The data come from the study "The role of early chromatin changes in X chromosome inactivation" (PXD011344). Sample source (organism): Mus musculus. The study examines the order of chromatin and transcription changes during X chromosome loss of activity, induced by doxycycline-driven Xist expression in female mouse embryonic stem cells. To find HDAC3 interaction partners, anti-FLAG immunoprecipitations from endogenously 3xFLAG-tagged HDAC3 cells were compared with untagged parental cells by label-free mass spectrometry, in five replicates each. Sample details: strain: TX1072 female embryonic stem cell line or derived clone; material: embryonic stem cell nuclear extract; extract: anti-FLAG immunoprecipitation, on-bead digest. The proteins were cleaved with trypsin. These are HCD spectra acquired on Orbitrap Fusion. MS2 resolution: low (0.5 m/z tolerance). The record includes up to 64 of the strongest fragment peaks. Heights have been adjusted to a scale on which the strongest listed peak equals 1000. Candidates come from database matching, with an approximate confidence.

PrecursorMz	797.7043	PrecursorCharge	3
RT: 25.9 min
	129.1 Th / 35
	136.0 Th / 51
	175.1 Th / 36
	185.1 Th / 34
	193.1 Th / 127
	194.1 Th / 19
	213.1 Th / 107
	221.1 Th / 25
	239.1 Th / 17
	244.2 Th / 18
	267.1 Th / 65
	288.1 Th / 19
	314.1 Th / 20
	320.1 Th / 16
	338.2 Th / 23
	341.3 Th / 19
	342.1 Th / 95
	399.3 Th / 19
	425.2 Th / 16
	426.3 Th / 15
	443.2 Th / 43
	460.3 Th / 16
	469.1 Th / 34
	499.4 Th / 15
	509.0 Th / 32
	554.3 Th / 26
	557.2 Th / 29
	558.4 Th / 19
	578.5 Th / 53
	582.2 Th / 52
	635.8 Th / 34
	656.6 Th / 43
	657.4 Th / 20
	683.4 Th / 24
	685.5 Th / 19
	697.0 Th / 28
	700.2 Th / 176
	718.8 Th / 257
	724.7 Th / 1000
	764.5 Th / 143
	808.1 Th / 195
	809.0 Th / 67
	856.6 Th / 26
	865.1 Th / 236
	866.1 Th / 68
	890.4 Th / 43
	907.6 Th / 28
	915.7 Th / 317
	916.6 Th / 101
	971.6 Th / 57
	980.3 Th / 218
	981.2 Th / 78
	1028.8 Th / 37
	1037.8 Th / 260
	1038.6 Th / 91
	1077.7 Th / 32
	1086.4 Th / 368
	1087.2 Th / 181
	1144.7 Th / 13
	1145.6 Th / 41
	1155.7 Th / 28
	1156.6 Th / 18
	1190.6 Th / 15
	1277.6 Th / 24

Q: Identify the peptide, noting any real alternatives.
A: GYPDETNSESRPPQQSCVLQR
P(correct): 0.99

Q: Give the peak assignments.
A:
y1 175.1
y10 1155.7
y10^2+ 578.5
y11^2+ 656.6
y12^2+ 700.2
y13^2+ 764.5
y14^2+ 808.1
y15^2+ 865.1
y16^2+ 915.7
y17^2+ 980.3
y18^2+ 1037.8
y19^2+ 1086.4
y19^3+ 724.7
b2 221.1
a2 193.1
imm(Y) 136.0
y10 iso1 1156.6